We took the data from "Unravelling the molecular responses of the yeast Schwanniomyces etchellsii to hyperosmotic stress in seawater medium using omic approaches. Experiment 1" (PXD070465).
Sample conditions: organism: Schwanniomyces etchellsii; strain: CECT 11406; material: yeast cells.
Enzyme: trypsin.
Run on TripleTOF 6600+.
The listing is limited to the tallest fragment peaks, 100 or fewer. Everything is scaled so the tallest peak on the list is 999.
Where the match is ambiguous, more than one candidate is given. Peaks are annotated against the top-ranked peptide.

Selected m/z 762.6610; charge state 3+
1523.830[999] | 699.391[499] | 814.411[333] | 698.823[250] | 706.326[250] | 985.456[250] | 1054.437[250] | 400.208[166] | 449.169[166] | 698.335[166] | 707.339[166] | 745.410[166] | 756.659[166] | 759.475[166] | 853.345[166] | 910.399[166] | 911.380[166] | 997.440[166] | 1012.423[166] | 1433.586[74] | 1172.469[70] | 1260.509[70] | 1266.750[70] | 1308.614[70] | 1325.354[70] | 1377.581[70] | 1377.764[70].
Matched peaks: [(706.326, "y7"), (756.659, "prec-18(3+)"), (814.411, "b7"), (910.399, "y9"), (985.456, "b9"), (1012.423, "y20(2+)"), (1054.437, "y11"), (1433.586, "b14")]
Putative IDs:
* YVHVSEVGNC(+57.02)SGSGM(+15.99)GGQSAMR	highly likely
PTMs: carbamidomethylation on C10 and oxidation on M15
Molecular formula: C90H144N30O34S3
Error: -0.5 ppm
Bond coverage: 7 of 21
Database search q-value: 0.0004
Precursor neutral mass: 2284.961 Da